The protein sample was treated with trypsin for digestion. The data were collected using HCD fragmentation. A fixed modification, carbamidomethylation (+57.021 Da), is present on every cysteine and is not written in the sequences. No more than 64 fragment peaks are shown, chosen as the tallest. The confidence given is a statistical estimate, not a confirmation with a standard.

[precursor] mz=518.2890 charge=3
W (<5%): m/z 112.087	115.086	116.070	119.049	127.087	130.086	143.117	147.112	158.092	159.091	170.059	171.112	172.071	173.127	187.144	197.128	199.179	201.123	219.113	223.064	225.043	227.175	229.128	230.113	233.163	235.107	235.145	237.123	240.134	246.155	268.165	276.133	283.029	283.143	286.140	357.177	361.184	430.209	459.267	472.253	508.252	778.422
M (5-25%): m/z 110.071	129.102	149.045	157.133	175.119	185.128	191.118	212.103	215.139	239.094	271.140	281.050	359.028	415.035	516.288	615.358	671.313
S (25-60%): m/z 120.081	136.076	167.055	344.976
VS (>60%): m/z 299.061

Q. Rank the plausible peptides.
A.
  AFQTLLTYVGNVAR (confidence 0.99)

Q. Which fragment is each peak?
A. Imm-R-NH3 112.09, Imm-F 120.08, Imm-Y 136.08, y1-NH3 158.09, y1 175.12, a2 191.12, b2 219.11, y2-NH3 229.13, y2 246.16, internal VGN 271.14, b4-H2O 430.21, y4 459.27, y5 516.29, y6 615.36, y7 778.42